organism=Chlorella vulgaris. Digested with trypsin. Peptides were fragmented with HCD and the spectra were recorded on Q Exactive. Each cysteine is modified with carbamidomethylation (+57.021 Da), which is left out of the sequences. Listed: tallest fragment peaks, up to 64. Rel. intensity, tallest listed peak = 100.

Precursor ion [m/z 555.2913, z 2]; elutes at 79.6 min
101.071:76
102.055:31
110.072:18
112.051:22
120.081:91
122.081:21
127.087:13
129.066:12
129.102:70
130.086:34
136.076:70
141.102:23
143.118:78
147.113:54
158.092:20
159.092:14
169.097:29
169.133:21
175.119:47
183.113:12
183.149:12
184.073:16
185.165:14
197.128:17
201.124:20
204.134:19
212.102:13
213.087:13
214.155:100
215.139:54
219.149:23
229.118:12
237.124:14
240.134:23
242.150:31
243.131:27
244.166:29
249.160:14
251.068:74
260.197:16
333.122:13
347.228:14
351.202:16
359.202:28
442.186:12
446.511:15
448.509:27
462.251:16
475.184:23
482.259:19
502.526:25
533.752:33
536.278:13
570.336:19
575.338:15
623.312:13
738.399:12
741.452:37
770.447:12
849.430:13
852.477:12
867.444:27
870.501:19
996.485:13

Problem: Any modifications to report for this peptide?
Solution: No reportable modification.

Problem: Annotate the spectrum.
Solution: {"y1 +K": 147.113, "y2 +L": 260.197, "y3 +S": 347.228, "y4 +D": 462.251, "y5 +L": 575.338, "y6 +Y": 738.399, "y7 +E": 867.444, "y8 +E": 996.485, "b2 +LE": 243.131, "y1-H2O": 129.102, "y1-NH3": 130.086, "y7-H2O": 849.430, "a2": 215.139, "immonium E": 102.055, "immonium Y": 136.076}

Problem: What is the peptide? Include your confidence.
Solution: LEEYLDSLK (99%)

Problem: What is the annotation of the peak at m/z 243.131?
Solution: At m/z 243.131 the ion is b2, which denotes the first 2 residues (LE), charge 1+.

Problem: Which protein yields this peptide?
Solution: Uncharacterized protein (D9Q98_002025, A0A9D4TWU6), residues 313 to 321.